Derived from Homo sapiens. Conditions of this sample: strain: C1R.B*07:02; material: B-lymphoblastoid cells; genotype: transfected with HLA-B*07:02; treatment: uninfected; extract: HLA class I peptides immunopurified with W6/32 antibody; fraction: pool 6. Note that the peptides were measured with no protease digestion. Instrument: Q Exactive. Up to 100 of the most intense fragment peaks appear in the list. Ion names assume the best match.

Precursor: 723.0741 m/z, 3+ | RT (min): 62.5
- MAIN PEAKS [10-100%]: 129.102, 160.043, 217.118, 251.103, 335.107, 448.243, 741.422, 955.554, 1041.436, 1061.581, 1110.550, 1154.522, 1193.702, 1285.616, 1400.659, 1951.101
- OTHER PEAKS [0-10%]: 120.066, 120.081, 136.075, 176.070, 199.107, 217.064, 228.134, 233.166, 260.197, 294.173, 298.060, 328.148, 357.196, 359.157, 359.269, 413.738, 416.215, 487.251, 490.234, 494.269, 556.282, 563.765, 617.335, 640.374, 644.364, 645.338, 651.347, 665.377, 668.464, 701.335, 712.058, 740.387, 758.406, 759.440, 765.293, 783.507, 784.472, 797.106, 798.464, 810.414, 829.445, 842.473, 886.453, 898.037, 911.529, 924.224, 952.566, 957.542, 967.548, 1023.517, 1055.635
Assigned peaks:
120.066  y1 +T
217.118  y2 +P
842.473  y7
955.554  y8 +L
416.215  b4
487.251  b5 +A
758.406  b8 +GTI
829.445  b9 +A
886.453  b10 +G
741.422  b15++
911.529  b18++ +IIN
1951.101  b19 +E
199.107  y2-H2O
328.148  y3-H2O
740.387  b8-H2O
967.548  b19-NH3++
Best hit: ATKDAGTIAGLNVLRIINEPT
Reliability: secure, 99%
Chemical formula: C94H163N27O31
Calculated monoisotopic mass: 2166.2008 Da
Mass error: -0.2 ppm
Bonds covered: 11 of 20
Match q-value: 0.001
From protein: Heat shock cognate 71 kDa protein (HSPA8, P11142)
Position in protein: 157-177
Protein's organism: Homo sapiens
Measured neutral mass: 2166.200 Da
Residues the ladder does not order: A1-D4, G6-I8, L11-V13, I16-N18